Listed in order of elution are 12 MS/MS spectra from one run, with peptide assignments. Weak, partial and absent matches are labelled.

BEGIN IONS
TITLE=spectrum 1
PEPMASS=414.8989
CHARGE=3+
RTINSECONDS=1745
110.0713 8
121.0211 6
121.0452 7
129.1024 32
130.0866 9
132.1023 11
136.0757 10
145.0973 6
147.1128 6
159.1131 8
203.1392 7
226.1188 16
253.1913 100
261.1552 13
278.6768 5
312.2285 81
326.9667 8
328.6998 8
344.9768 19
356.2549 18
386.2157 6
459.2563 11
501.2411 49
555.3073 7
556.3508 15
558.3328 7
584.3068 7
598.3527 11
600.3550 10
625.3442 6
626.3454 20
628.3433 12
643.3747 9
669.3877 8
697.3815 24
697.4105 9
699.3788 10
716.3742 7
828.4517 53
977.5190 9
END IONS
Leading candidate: RTQDVSPQALK
Assignment confidence: 99%
Chemical formula: C52H91N17O18 | Bonds covered: 5 of 10 | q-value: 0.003
Ion assignments:
129.10	y(1)-H2O
130.09	y(1)-NH3
147.11	y(1)
278.68	y(5)++
386.22	b(3)
501.24	b(4)
556.35	y(5)
626.35	y(6)-NH3
643.37	y(6)

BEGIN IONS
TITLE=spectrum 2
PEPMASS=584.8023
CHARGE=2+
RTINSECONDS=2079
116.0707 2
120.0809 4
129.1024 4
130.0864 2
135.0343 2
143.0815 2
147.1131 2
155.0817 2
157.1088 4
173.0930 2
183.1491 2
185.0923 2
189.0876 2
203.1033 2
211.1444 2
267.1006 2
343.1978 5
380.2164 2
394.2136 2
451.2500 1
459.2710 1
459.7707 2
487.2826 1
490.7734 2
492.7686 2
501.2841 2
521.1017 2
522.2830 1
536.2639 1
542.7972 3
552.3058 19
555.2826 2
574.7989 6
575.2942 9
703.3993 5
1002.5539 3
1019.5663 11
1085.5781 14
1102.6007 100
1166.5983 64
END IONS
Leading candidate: unknown

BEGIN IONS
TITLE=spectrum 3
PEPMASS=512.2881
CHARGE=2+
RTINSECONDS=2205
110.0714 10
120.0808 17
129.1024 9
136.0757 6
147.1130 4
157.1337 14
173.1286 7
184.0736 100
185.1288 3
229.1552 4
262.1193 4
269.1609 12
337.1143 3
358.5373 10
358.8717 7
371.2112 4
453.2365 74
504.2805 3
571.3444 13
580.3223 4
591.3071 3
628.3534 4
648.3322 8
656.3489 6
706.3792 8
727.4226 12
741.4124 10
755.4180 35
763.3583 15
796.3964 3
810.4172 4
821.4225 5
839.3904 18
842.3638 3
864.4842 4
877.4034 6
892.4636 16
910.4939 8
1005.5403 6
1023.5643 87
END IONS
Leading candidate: unknown
Several fragments fit a peptide of similar m/z: FNDGSSREL, 2+, precursor 512.74. Ions: b(2) 262.12, y(4) 504.28, y(5) 591.31, y(6) 648.33, y(7) 763.36, y(8) 877.40

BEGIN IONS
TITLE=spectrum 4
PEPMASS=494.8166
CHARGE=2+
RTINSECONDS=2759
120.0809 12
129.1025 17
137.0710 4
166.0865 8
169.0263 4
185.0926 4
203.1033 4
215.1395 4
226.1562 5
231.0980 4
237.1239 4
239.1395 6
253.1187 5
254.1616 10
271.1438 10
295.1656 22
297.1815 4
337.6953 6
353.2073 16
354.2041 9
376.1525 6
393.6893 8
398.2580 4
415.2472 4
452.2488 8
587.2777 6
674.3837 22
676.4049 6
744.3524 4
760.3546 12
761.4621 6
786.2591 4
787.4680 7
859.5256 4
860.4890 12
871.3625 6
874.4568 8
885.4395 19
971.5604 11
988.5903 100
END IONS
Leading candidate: unassigned

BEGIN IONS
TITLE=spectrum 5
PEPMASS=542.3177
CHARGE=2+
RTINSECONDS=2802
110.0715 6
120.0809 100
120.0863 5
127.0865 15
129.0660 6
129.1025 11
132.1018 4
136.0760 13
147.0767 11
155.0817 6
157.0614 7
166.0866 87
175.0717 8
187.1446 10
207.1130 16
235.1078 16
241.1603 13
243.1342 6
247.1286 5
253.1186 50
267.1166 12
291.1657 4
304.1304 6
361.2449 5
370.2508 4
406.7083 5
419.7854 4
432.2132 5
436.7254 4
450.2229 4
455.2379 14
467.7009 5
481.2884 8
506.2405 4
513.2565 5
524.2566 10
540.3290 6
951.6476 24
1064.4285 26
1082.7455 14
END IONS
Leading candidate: unidentified

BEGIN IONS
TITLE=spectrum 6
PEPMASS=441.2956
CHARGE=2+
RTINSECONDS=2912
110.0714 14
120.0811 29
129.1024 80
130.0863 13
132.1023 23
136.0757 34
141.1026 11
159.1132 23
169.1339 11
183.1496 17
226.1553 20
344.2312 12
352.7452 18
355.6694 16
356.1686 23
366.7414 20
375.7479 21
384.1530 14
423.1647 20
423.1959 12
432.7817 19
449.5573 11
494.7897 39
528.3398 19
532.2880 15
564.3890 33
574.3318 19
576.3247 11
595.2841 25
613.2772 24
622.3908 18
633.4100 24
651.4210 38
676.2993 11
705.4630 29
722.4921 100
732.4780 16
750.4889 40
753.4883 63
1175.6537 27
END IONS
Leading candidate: KPKPLSVL
Assignment confidence: 95%
Chemical formula: C42H76N10O10 | Bonds covered: 6 of 7 | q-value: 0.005
Ion assignments:
132.10	y(1)
226.16	b(2)
366.74	b(7)-H2O++
375.75	b(7)++
432.78	prec-NH3++
528.34	y(5)
564.39	b(5)
622.39	int(PKPLSV)
633.41	b(6)-H2O
651.42	b(6)
722.49	a(7)
732.48	b(7)-H2O
750.49	b(7)
753.49	y(7)

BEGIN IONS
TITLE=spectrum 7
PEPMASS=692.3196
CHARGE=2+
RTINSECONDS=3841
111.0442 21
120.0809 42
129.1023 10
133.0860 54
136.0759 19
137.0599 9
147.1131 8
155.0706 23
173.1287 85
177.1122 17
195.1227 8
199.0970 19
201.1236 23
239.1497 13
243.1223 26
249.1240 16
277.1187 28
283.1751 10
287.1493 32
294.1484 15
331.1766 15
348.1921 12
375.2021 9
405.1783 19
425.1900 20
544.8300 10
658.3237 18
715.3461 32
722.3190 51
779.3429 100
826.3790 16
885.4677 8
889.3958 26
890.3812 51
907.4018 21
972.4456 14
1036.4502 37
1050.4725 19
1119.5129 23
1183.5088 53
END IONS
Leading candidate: SIFEQGPAEMM[+15.9949]K
Assignment confidence: 95%
Runners-up: SIFEQGPAEM[+15.9949]MK (5%)
Same sequence; the site is what is uncertain.
Chemical formula: C59H94N14O20S2 | Bonds covered: 8 of 11 | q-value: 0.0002
Ion assignments for the first candidate:
120.08	Imm-F
129.10	y(1)-H2O
147.11	y(1)
173.13	a(2)
201.12	b(2)
277.12	y(2)-NH3
294.15	y(2)
348.19	b(3)
405.18	int(FEQ)
425.19	y(3)
658.32	y(6)-CH4SO
715.35	y(7)-CH4SO
722.32	y(6)
779.34	y(7)
889.40	y(8)-H2O
890.38	y(8)-NH3
907.40	y(8)
972.45	y(9)-CH4SO
1036.45	y(9)
1119.51	y(10)-CH4SO
1183.51	y(10)

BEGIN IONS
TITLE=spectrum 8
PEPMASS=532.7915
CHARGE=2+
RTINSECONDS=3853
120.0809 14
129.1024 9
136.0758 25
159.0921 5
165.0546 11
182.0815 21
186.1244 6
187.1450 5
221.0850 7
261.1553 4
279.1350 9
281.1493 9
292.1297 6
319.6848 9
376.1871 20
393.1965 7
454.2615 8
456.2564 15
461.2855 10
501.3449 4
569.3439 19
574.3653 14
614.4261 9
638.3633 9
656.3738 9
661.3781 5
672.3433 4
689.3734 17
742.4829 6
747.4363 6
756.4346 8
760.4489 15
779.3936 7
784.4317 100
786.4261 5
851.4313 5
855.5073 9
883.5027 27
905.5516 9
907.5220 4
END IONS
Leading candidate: RIADISQVY
Assignment confidence: 95%
Chemical formula: C47H77N13O15 | Bonds covered: 5 of 8 | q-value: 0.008
Ion assignments:
136.08	Imm-Y
182.08	y(1)
281.15	y(2)
319.68	b(6)-H2O++
456.26	b(4)
569.34	b(5)
638.36	b(6)-H2O
656.37	b(6)
756.43	a(7)
784.43	b(7)
855.51	a(8)
883.50	b(8)

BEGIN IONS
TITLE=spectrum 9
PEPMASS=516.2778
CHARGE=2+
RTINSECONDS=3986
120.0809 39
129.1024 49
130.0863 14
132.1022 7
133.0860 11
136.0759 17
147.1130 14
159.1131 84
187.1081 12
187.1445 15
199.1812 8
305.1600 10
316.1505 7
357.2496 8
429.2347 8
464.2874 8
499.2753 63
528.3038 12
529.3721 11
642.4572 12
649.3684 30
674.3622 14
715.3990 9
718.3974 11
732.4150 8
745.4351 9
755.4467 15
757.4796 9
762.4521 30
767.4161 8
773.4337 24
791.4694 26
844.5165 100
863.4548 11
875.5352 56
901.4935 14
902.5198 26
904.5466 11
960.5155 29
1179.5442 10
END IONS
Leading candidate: APMTEIKEL
Assignment confidence: 75%
Runners-up: something else (25%)
Ion assignments:
132.10	y(1)
715.40	y(6)-NH3
732.42	y(6)
863.45	y(7)
960.52	y(8)
Another precursor seems to contribute: SVSDIIVVAK, 2+, precursor 515.81. Ions: y(1) 147.11, b(2) 187.11, y(5) 529.37, y(6) 642.46, y(7) 757.48, y(8) 844.52

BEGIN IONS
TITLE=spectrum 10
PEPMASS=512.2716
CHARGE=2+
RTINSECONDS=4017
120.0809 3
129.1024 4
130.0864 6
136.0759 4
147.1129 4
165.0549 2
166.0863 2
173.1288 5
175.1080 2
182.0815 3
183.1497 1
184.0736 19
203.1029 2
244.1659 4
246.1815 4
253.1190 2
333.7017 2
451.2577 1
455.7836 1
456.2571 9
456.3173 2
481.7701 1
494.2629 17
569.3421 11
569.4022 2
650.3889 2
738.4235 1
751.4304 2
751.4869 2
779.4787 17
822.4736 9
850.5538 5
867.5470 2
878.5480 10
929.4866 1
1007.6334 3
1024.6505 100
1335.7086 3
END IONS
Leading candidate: unidentified
Several fragments fit a peptide of similar m/z: RALDIPLVK, 2+, precursor 512.83. Ions: y(1) 147.11, y(2) 246.18, b(4) 456.26, y(4) 456.32, b(5) 569.34, y(5) 569.40, b(7) 779.48, b(8) 878.55

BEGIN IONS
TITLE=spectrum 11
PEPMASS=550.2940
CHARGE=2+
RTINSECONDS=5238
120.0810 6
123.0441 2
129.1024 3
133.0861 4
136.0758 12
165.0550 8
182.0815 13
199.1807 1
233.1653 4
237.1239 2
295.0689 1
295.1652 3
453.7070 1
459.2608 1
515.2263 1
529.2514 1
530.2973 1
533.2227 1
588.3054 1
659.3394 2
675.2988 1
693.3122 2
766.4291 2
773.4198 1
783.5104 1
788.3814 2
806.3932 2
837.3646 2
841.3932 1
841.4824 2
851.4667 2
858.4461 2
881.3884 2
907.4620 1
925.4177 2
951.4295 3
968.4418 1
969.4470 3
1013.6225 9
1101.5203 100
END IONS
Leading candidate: unassigned

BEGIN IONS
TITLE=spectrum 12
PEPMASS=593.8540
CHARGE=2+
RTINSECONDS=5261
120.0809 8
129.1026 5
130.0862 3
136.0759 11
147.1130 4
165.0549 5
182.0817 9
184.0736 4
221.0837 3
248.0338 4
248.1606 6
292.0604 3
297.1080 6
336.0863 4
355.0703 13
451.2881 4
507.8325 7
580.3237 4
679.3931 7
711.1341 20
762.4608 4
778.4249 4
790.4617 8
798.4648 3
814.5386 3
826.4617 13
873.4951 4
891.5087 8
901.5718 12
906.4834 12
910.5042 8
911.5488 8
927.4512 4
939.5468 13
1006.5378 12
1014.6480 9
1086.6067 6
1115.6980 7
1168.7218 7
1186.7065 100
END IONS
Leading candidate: RIFVYFITK
Assignment confidence: 90%
Chemical formula: C60H91N13O12 | Bonds covered: 4 of 8 | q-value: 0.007
Ion assignments:
120.08	Imm-F
129.10	y(1)-H2O
130.09	y(1)-NH3
136.08	Imm-Y
147.11	y(1)
248.16	y(2)
679.39	b(5)
798.46	a(6)
826.46	b(6)
911.55	a(7)
939.55	b(7)
1186.71	prec
Another precursor seems to contribute: FLRYPLTDY, 2+, precursor 594.31. Ions: y(1) 182.08, y(2) 297.11, b(4) 580.32, b(6) 790.46, b(7) 891.51, b(8) 1006.54

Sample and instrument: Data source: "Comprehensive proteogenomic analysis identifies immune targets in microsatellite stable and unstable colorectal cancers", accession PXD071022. Species: Homo sapiens. The sample: material: primary tumor tissue (colon); clinical group: colorectal adenocarcinoma; extract: HLA class I peptides (W6/32 immunoprecipitation). Enzyme field: none; sample not digested. Spectra were acquired on Orbitrap Ascend.